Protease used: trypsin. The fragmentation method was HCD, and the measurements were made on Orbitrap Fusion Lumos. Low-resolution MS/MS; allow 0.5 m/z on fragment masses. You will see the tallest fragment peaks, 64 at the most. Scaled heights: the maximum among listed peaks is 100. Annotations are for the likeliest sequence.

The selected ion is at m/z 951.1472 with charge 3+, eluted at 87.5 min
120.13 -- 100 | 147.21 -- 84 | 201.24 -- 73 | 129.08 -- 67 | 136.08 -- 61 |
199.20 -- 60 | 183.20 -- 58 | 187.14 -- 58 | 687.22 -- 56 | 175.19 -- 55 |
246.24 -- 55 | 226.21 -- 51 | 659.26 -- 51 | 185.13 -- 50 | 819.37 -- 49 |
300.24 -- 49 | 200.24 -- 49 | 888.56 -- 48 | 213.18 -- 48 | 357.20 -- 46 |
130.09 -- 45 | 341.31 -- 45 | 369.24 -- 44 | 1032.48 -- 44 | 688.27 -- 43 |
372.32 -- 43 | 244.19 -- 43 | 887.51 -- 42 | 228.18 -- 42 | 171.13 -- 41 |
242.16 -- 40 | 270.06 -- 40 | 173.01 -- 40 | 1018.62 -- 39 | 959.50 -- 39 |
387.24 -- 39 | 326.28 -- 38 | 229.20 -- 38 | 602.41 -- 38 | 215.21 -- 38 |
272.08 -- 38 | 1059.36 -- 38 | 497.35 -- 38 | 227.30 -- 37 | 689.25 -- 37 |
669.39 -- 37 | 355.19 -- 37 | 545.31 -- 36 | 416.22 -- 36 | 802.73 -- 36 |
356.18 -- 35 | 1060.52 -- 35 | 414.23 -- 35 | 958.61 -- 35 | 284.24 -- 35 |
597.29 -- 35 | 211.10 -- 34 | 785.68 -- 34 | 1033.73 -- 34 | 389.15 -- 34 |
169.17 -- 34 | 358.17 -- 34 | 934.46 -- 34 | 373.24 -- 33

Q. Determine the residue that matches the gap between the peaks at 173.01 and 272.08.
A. The spacing of 99.07 matches valine (V), whose residue mass is 99.07.

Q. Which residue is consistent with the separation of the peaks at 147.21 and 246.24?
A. The gap amounts to 99.03; the matching residue is valine (V) at residue mass 99.07.

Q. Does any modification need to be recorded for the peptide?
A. No modifications to list.

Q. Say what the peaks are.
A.
147.21 → y1 +K
246.24 → y2 +V
545.31 → y5 +ADI
602.41 → y6 +G
887.51 → y9 +ATI
958.61 → y10 +A
1033.73 → y21^2+
173.01 → b2 +DG
272.08 → b3 +V
387.24 → b4 +D
687.22 → b6 +YH
1059.36 → b10
1018.62 → b20^2+
244.19 → a3
136.08 → imm(Y)

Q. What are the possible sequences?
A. DGVDYHVSADLTGQANHLAATIGADIVK
Assignment confidence: confident

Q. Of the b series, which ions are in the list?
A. b2, b3, b4, b6, b10 and b20.

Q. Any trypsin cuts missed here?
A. No.

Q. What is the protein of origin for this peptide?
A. Fructose-bisphosphate aldolase class 1 (fbaB, P0A991), residues 210 to 237.